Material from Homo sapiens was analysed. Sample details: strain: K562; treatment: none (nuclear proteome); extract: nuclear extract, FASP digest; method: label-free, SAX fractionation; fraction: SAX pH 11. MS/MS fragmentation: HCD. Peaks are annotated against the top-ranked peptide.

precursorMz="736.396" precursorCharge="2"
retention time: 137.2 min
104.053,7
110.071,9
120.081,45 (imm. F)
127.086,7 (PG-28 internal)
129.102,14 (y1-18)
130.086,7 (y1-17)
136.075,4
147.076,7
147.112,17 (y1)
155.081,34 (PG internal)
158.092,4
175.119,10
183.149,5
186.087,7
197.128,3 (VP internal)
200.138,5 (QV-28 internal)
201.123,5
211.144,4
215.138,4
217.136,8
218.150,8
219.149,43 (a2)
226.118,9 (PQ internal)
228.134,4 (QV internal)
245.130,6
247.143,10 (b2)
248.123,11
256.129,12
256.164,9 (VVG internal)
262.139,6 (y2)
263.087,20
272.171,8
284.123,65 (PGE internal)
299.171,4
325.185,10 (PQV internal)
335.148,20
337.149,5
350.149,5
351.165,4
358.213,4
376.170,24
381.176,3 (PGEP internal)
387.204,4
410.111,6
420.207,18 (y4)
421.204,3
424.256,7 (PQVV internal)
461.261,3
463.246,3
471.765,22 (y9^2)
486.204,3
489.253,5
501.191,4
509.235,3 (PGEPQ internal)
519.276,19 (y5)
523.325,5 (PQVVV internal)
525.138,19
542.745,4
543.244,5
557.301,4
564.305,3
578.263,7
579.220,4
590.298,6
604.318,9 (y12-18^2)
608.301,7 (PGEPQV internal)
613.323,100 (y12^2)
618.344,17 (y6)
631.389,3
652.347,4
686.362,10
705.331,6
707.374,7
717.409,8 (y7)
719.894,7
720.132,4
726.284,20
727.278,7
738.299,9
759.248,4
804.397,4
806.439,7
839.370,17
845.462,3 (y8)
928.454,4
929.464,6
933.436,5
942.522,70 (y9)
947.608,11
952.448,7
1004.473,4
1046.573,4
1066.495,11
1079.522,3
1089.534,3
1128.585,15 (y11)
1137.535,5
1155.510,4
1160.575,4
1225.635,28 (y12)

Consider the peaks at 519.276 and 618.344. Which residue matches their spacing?
The gap equals 99.068 and corresponds to valine (V), which has a residue mass of 99.068.

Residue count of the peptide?
14 amino acid residues.

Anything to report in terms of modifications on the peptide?
No modifications to list.

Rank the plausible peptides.
FVPGEPQVVVGTDK
How sure: fairly high, 90%
Other contenders: nothing close

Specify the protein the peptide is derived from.
Chromosome-associated kinesin KIF4A (KIF4A, O95239), residues 34 to 47.

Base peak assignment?
m/z 613.323 is labelled y12^2, which refers to the last 12 residues (PGEPQVVVGTDK), charge 2+.